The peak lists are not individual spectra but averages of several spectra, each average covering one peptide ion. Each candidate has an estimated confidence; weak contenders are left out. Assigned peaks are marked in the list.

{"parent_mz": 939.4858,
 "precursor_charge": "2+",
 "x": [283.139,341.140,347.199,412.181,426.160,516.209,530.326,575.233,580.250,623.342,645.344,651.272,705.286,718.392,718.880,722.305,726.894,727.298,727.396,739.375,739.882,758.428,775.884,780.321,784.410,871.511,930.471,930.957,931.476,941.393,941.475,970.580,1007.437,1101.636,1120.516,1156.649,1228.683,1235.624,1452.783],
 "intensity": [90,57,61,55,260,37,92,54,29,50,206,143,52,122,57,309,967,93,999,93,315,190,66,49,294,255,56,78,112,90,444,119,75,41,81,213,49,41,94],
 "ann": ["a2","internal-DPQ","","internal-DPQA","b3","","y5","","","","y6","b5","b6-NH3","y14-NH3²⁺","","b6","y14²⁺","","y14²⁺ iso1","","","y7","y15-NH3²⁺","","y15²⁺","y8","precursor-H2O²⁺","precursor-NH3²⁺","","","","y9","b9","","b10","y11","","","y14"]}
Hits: {"FYDPQAGEVLIDGVNIK": 0.99}
Mods: none
Molecular formula: C86H132N20O27
Explained intensity: 75%
Bond coverage: 9 of 16

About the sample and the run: The material is from Zea mays. The method of fragmentation was CID.